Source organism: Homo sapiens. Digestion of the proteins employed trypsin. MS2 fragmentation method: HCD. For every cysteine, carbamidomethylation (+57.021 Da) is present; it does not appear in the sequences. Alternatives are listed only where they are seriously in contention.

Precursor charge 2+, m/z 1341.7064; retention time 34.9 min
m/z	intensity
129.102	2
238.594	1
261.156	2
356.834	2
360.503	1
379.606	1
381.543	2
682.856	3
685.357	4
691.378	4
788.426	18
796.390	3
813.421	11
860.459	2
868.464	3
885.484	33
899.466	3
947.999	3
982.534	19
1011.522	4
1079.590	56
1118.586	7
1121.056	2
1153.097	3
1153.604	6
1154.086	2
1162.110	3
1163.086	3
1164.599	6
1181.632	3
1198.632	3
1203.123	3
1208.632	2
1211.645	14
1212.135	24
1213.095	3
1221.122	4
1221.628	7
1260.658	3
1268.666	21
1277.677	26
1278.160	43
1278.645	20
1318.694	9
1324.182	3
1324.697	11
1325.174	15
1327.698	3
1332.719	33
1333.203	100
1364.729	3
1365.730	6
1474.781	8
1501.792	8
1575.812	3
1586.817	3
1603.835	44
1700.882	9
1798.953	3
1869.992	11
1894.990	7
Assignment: KINSQNQPTGIHREPPPPPFSVNK
Estimated probability: 0.99
PTMs: none | Calculated mass: 2681.4038 Da | Bonds covered: 17 of 23 | Protein: Inositol polyphosphate 5-phosphatase OCRL (OCRL, Q01968) | Protein's organism: Homo sapiens | Residues whose order the peaks leave open: N3-N6, P8-T9, G10-I11, P19-F20
Ions assigned: 261.156 is y2, 691.378 is y6, 788.426 is y7, 885.484 is y8, 982.534 is y9, 1079.590 is y10, 1208.632 is y11, 1364.729 is y12, 1501.792 is y13, 1869.992 is y17, 1221.122 is y22(2+), 1277.677 is y23(2+), 685.357 is b6, 813.421 is b7, 1011.522 is b9, 1181.632 is b11, 1318.694 is b12, 1474.781 is b13, 1603.835 is b14, 1700.882 is b15, 899.466 is b16(2+), 1894.990 is b17, 947.999 is b17(2+), 1118.586 is b20(2+), 1162.110 is b21(2+), 1211.645 is b22(2+), 1268.666 is b23(2+), 129.102 is y1-H2O, 868.464 is y8-NH3, 1212.135 is y22-H2O(2+), 796.390 is b7-NH3, 1164.599 is b11-NH3, 1586.817 is b14-NH3, 1153.097 is b21-H2O(2+), 1153.604 is b21-NH3(2+), 1203.123 is b22-NH3(2+), 1332.719 is prec-H2O(2+), 1333.203 is prec-NH3(2+), 1221.628 is y22(2+) M+1